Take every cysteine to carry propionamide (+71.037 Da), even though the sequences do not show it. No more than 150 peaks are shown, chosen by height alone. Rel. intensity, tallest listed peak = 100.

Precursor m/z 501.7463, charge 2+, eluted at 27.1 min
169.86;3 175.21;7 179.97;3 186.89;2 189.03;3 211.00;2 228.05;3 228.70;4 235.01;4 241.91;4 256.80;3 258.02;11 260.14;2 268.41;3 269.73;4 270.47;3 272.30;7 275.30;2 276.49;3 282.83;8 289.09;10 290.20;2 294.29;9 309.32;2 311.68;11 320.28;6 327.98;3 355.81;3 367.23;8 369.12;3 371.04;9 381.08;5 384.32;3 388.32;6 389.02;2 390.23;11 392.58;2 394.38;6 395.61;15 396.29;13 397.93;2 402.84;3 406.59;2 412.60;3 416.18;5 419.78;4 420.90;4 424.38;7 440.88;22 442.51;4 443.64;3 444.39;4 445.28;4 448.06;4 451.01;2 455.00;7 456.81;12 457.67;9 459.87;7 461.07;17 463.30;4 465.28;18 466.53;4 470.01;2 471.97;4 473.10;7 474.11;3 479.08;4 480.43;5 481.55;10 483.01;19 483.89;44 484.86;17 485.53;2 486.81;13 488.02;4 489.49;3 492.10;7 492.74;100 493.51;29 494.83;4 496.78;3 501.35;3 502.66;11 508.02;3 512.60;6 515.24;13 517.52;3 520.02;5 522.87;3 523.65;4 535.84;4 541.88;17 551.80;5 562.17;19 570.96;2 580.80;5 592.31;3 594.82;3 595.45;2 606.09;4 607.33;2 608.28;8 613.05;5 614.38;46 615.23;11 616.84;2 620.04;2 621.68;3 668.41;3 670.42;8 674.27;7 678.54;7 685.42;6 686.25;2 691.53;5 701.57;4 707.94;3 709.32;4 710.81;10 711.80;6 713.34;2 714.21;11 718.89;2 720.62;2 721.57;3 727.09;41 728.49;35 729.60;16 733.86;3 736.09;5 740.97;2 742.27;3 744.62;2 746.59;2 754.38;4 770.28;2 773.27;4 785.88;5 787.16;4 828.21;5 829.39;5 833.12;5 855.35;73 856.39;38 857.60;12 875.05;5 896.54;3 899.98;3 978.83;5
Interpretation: (pyro)-QSLETATNR
Confidence: almost certain, 98%
Modified residues: cyclisation to pyroglutamate on the N-terminus
Molecular formula: C40H67N13O17
Calculated monoisotopic mass: 1001.4778 Da
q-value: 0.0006
Species: Desulfovibrio falkowii
Marked peaks:
* 289.09 = y2
* 390.23 = y3
* 461.07 = y4
* 562.17 = y5
* 440.88 = b4
* 541.88 = b5
* 613.05 = b6
* 714.21 = b7
* 828.21 = b8
* 492.74 = precursor-H2O(2+)

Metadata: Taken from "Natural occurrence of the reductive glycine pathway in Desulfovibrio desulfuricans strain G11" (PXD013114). Species sampled: Desulfovibrio falkowii. Proteolysis was carried out with trypsin. Tandem mass spectra were obtained on LTQ Orbitrap by means of CID fragmentation. The fragment scans are low resolution (about ±0.5 m/z).